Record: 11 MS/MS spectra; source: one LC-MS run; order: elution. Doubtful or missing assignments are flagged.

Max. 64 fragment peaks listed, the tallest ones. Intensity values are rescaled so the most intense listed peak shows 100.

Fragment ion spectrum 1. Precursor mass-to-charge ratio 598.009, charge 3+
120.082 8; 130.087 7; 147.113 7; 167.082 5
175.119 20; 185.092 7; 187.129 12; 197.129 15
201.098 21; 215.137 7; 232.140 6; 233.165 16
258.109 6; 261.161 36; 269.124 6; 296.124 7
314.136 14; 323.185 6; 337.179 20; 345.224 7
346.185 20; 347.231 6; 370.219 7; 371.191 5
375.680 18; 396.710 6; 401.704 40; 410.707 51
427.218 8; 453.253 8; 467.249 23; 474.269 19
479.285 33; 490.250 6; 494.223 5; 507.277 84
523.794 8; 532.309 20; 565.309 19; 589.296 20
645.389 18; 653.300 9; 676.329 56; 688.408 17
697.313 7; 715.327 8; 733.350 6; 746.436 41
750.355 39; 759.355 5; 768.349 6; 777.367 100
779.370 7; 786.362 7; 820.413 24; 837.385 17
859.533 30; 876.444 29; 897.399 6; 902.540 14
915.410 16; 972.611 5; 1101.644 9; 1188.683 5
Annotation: 147.11 [y(1) +K]; 347.23 [y(3) +TV]; 532.31 [y(5) +GQ]; 645.39 [y(6) +I]; 746.44 [y(7) +T]; 859.53 [y(8) +L]; 972.61 [y(9) +I]; 1101.64 [y(10) +E]; 1188.68 [y(11) +S]; 370.22 [b(3) +RVN]; 507.28 [b(4) +H]; 346.19 [b(6)(2+) +PS]; 820.41 [b(7) +E]; 410.71 [b(7)(2+)]; 467.25 [b(8)(2+) +I]; 523.79 [b(9)(2+) +L]; 130.09 [y(1)-NH3]; 490.25 [b(4)-NH3]; 337.18 [b(6)-H2O(2+)]; 401.70 [b(7)-H2O(2+)]; 565.31 [b(10)-H2O(2+)]; 479.29 [a(4)]; 167.08 [int(PS-H2O)]; 185.09 [int(PS)]; 197.13 [int(LT-H2O)]; 215.14 [int(LT)]; 296.12 [int(PSE-H2O)]; 314.14 [int(PSE)]; 427.22 [int(PSEI)]
Peptide call: RVNHPSEILTIGQTVK
P(correct): 99%
Calculated monoisotopic mass: 1791.0003 Da

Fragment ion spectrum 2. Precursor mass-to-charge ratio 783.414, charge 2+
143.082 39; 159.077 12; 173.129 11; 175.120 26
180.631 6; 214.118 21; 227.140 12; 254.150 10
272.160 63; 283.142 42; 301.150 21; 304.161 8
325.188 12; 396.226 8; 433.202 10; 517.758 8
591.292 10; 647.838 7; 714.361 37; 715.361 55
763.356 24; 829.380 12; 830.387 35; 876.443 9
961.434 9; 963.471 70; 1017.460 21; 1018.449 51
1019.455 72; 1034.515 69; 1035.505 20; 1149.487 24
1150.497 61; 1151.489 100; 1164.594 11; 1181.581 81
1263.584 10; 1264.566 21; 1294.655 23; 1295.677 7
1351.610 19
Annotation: 175.12 [y(1) +R]; 304.16 [y(2) +E]; 433.20 [y(3) +E]; 763.36 [y(6) +SKD]; 876.44 [y(7) +L]; 963.47 [y(8) +S]; 1034.52 [y(9) +A]; 517.76 [y(9)(2+)]; 1181.58 [y(10) +F]; 591.29 [y(10)(2+)]; 1294.66 [y(11) +L]; 647.84 [y(11)(2+)]; 159.08 [b(2) +SA]; 272.16 [b(3) +L]; 254.15 [b(3)-H2O]
Peptide call: SALLFASLSKDEER
P(correct): 99%
Calculated monoisotopic mass: 1564.8097 Da

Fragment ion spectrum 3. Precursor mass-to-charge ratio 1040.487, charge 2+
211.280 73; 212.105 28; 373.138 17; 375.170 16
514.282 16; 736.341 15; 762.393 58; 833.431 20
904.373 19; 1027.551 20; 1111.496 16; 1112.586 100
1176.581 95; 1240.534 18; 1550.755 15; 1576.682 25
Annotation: 762.39 [y(7)]; 833.43 [y(8) +A]; 1176.58 [y(11) +PM(ox)V]; 1550.76 [y(14) +PNY]; 904.37 [b(7)]; 1112.59 [y(11)-CH4SO]; 375.17 [int(PNY)]
Peptide call: WDLDPNYPM(ox)VAPNYAAAR
P(correct): 60%
Alternatives: none of these (40%)

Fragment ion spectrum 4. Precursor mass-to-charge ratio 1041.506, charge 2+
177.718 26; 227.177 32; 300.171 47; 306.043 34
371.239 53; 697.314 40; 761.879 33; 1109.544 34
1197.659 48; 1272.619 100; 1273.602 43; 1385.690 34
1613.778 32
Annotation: 1109.54 [y(10)]; 1272.62 [y(11) +Y]; 1385.69 [y(12) +I]; 761.88 [y(13)(2+) +H]; 300.17 [b(2) +LW]; 697.31 [b(5) +MEH]
Peptide call: LWMEHIYSDEGQLGYLK
P(correct): 90%
Calculated monoisotopic mass: 2080.9928 Da

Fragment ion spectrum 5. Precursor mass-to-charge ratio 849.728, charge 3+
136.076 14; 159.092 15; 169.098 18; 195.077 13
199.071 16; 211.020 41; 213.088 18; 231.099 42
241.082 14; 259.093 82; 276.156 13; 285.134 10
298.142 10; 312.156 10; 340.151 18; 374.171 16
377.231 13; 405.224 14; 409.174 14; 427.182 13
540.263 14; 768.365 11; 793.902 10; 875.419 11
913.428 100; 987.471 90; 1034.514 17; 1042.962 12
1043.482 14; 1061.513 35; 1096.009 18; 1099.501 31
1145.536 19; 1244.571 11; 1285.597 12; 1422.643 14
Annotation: 276.16 [y(2) +EK]; 540.26 [y(4) +TY]; 913.43 [y(7) +PFE]; 1099.50 [y(8) +W]; 1285.60 [y(9) +W]; 1422.64 [y(10) +H]; 987.47 [y(15)(2+)]; 259.09 [b(2) +EE]; 1043.48 [y(16)-NH3(2+)]; 241.08 [b(2)-H2O]; 340.15 [b(3)-H2O]; 427.18 [b(4)-H2O]; 1244.57 [b(11)-H2O]; 231.10 [a(2)]; 285.13 [int(HF)]; 374.17 [int(PFE)]; 405.22 [int(PGLH)]; 136.08 [imm(Y)]; 159.09 [imm(W)]
Peptide call: EEVSEPGLHFHWWPFETYEK
P(correct): 90%
Calculated monoisotopic mass: 2546.1543 Da

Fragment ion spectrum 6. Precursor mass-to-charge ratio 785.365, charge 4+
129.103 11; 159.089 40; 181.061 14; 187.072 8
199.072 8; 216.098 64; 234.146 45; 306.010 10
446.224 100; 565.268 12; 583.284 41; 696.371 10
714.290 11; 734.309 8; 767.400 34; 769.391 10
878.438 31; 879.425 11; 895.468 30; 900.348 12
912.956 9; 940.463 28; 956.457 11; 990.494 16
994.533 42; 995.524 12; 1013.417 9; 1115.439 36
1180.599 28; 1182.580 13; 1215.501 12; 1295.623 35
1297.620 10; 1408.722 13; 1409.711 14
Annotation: 234.15 [y(2) +SK]; 446.22 [y(4) +PD]; 583.28 [y(5) +H]; 696.37 [y(6) +L]; 767.40 [y(7) +A]; 895.47 [y(8) +Q]; 994.53 [y(9) +V]; 1180.60 [y(10) +W]; 1295.62 [y(11) +D]; 1408.72 [y(12) +L]; 216.10 [b(2) +SQ]; 1115.44 [b(11)]; 129.10 [y(1)-H2O]; 565.27 [y(5)-H2O]; 878.44 [y(8)-NH3]; 199.07 [b(2)-NH3]; 187.07 [int(GE)]; 159.09 [imm(W)]
Peptide call: SQGEFDHGAGELSDAASALDWVQALHPDSK
P(correct): 90%
Calculated monoisotopic mass: 3137.4326 Da

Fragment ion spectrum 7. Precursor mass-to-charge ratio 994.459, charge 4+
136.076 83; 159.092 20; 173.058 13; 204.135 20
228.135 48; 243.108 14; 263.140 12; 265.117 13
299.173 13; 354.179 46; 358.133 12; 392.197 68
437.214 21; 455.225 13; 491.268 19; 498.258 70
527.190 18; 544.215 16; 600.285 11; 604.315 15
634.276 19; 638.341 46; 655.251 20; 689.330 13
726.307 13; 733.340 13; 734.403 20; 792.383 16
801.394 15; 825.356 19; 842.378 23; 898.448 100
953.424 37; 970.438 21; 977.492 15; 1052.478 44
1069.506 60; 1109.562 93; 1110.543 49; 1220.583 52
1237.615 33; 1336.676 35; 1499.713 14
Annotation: 204.14 [y(2) +GK]; 392.20 [y(4) +GM]; 491.27 [y(5) +V]; 638.34 [y(6) +F]; 801.39 [y(7) +Y]; 898.45 [y(8) +P]; 498.26 [y(9)(2+) +P]; 1109.56 [y(10) +N]; 1336.68 [y(12) +VQ]; 1499.71 [y(13) +Y]; 173.06 [b(2) +GD]; 358.13 [b(4) +AN]; 544.22 [b(5) +W]; 842.38 [b(8) +QAV]; 970.44 [b(9) +Q]; 1069.51 [b(10) +V]; 1237.62 [b(12) +PA]; 792.38 [y(14)-NH3(2+)]; 527.19 [b(5)-NH3]; 655.25 [b(6)-NH3]; 825.36 [b(8)-NH3]; 953.42 [b(9)-NH3]; 1052.48 [b(10)-NH3]; 1220.58 [b(12)-NH3]; 228.14 [int(VQ)]; 243.11 [int(QN)]; 263.14 [int(YV)]; 265.12 [int(TY)]; 299.17 [int(QAV)]; 354.18 [int(PAGQ)]; 437.21 [int(QNPP)]; 455.23 [int(PAGQT)]; 604.32 [int(PPYFV)]; 136.08 [imm(Y)]; 159.09 [imm(W)]
Peptide call: GDANWQAVQVPAGQTYAWDDNSTYVQNPPYFVGMGK
P(correct): 90%
Calculated monoisotopic mass: 3973.8006 Da

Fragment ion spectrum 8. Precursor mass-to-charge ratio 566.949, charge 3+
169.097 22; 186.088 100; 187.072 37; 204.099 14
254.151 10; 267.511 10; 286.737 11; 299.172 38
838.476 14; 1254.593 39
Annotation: 204.10 [y(2) +QG]; 186.09 [b(2) +AN]; 299.17 [b(3) +I]; 1254.59 [b(12)]; 187.07 [y(2)-NH3]
Peptide call: ANIMLDLMHSAGVAAQG
P(correct): 90%
Calculated monoisotopic mass: 1697.8229 Da

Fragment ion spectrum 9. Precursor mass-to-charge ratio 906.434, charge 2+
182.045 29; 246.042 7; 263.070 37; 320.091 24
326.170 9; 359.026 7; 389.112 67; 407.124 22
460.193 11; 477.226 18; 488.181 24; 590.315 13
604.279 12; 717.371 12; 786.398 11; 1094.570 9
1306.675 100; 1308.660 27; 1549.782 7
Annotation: 477.23 [y(4)]; 590.32 [y(5) +I]; 1306.68 [y(11)]; 1549.78 [y(14) +GSV]; 263.07 [b(2) +DM(ox)]; 320.09 [b(3) +G]; 407.12 [b(4) +S]; 389.11 [b(4)-H2O]; 488.18 [b(5)-H2O]; 326.17 [int(PDL)]; 604.28 [int(PDLMF)]
Peptide call: DM(ox)GSVPDLMFIIDTNK
P(correct): 90%
Calculated monoisotopic mass: 1810.8481 Da

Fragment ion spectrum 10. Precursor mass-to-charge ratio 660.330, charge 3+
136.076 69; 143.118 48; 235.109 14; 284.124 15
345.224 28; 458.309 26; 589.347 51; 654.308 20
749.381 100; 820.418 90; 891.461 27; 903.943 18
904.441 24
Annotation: 345.22 [y(3) +GLR]; 458.31 [y(4) +L]; 589.35 [y(5) +M]; 749.38 [y(6) +C(cam)]; 820.42 [y(7) +A]; 891.46 [y(8) +A]; 235.11 [int(YA)]; 284.12 [int(PEG)]; 136.08 [imm(Y)]
Peptide call: ASLPEGLAADYAAC(cam)MLGLR
P(correct): 90%
Calculated monoisotopic mass: 1977.9652 Da

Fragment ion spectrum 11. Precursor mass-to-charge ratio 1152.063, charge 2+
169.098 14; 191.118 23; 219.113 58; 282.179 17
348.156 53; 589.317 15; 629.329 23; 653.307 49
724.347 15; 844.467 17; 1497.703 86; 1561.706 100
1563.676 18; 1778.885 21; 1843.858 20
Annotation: 653.31 [y(5)]; 724.35 [y(6) +A]; 1561.71 [y(13)]; 219.11 [b(2) +AF]; 348.16 [b(3) +E]; 629.33 [b(6) +LPA]; 844.47 [y(8)-CH4SO]; 1497.70 [y(13)-CH4SO]; 1778.89 [y(16)-CH4SO]; 191.12 [a(2)]; 169.10 [int(PA)]; 282.18 [int(LPA)]
Peptide call: AFELPALPYDYDALAPFM(ox)SR
P(correct): 90%
Calculated monoisotopic mass: 2302.0980 Da

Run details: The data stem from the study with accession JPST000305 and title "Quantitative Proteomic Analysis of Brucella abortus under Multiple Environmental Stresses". Sample: Brucella abortus. Recorded for this sample: strain: 104-M; material: cells. Proteins were proteolysed with trypsin. Spectra from Q Exactive.